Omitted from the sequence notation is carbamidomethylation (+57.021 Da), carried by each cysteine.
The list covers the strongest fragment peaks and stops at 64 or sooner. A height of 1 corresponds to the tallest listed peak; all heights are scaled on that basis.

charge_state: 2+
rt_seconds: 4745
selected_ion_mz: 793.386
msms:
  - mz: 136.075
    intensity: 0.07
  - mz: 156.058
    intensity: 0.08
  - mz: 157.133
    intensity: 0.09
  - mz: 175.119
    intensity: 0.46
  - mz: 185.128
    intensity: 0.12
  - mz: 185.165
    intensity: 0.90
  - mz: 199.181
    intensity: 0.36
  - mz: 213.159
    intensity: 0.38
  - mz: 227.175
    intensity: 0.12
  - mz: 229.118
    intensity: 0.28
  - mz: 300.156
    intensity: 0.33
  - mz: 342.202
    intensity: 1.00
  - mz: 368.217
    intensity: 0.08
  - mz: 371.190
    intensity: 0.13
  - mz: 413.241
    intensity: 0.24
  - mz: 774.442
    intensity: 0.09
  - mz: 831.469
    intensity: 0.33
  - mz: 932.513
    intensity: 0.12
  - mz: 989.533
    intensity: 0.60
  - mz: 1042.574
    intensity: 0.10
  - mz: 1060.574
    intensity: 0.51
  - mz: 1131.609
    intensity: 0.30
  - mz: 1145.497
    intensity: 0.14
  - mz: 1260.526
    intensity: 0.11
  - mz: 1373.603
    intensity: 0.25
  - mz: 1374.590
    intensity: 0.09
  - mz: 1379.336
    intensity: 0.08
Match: IVLDTNNYYWER (prob. 90%)
Modified residues: none
Chemical formula: C73H104N18O22
Calculated mass: 1584.7573 Da
Backbone bonds with an ion: 4 of 11
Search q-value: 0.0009
Observed mass: 1584.757 Da
Order not shown by the fragments: I1-V2, T5-E11
Explained peaks: 136.075 -> imm. Y | 175.119 -> y1 | 185.165 -> a2 | 213.159 -> b2 | 1145.497 -> y8 | 1260.526 -> y9 | 1373.603 -> y10
Probably co-isolated: ILDLAAGTGASSVALAR (2+, m/z 793.45): 227.175 -> b2 | 342.202 -> b3 | 774.442 -> y8 | 831.469 -> y9 | 932.513 -> y10 | 989.533 -> y11 | 1060.574 -> y12 | 1131.609 -> y13

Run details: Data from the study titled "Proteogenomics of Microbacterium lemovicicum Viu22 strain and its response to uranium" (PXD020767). Species: Microbacterium sp. LEw-1055. The sample: strain: Viu22. Digestion was done with trypsin. These spectra were measured on Q Exactive HF.